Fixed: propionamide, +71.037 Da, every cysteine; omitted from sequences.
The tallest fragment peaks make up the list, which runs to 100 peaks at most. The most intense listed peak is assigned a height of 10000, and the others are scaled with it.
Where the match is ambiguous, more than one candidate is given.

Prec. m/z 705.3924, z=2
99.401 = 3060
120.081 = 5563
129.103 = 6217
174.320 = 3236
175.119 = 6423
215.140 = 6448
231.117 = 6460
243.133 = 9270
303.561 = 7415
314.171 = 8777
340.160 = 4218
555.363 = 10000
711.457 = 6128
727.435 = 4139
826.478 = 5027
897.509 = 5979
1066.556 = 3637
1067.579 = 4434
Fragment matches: y1 175.119 | y5 555.363 | y7 711.457 | y8 826.478 | y9 897.509 | b2 243.133 | b3 314.171 | a2 215.140
Call: LEAAQADGVPVALR
Confidence: 99%
Close rivals: none
Modified residues: none
Elemental formula: C61H104N18O20
Precursor mass error: +2.0 ppm
Share of listed intensity explained: 55%
Bond coverage: 7 of 13
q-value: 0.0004
From protein: AP-5 complex subunit beta-1 (AP5B1, G3MZC5)

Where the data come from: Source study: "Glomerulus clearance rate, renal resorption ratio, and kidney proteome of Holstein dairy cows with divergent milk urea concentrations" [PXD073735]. Sample from Bos taurus. Recorded for this sample: strain: German Holstein; material: kidney cortex and medulla; medium: total mixed ration, 15% crude protein. The digest was prepared with trypsin. Data were collected on Q Exactive HF.